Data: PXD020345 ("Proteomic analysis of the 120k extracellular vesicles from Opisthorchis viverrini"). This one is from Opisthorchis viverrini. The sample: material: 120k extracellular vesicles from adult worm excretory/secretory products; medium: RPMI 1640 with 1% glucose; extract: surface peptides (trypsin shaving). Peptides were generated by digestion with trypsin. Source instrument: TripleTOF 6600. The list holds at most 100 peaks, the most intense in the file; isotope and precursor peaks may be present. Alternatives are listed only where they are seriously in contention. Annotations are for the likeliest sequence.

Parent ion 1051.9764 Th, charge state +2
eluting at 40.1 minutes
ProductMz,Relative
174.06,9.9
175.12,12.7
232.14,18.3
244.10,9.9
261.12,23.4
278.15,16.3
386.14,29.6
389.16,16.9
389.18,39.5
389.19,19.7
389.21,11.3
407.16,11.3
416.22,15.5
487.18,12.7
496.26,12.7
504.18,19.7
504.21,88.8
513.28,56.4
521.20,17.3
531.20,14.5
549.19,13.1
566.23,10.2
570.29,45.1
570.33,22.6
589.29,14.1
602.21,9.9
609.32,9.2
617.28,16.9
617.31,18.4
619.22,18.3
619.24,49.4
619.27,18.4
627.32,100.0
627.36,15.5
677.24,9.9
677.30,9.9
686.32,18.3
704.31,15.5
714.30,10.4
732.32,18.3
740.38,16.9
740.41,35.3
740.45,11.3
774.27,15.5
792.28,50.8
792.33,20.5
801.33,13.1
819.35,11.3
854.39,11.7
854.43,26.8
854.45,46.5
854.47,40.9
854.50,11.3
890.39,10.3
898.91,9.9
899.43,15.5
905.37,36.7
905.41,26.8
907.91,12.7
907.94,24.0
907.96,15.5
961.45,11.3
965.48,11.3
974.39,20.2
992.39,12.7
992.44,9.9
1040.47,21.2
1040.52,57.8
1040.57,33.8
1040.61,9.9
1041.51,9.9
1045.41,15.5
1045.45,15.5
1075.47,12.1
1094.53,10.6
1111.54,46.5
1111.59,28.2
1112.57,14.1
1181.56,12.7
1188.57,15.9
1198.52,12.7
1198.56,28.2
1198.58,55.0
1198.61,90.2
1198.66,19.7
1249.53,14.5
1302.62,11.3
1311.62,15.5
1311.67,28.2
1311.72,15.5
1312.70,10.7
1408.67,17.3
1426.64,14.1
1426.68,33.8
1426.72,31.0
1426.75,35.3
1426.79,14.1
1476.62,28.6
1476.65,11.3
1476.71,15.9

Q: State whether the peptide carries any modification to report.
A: Yes. Present: acetylation on the N-terminus.

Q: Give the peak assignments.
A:
y(1) +R	175.12
y(2) +G	232.14
y(4) +PS	416.22
y(5) +P	513.28
y(6) +G	570.29
y(7) +G	627.32
y(8) +L	740.41
y(9) +N	854.45
y(10) +W	1040.52
y(11) +A	1111.54
y(12) +S	1198.61
y(13) +L	1311.67
y(14) +D	1426.72
y(17)^2 +PYQ	907.94
b(1) +(ac)-M	174.06
b(3) +DP	386.14
b(6) +YQD	792.28
b(7) +L	905.37
b(8) +S	992.39
b(10) +AW	1249.53
b(12) +NL	1476.65
y(5)-17	496.26
y(7)-18	609.32
y(11)-17	1094.53
y(12)-17	1181.56
y(14)-18	1408.67
y(17)-17^2	899.43
b(4)-18	531.20
b(6)-18	774.27
b(8)-18	974.39
b(9)-18	1045.41
internal-PY	261.12
internal-DPYQ	504.21

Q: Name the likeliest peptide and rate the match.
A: {"(ac)-MDPYQDLSAWNLGGPPSGR": "99%"}

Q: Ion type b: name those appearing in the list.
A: b1, b3, b6, b7, b8, b10 and b12.

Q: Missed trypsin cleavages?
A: None present.

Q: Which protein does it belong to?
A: Annexin (T265_12643, A0A075AJG1), residues 1 to 19 (other genes whose proteins hold it: 1).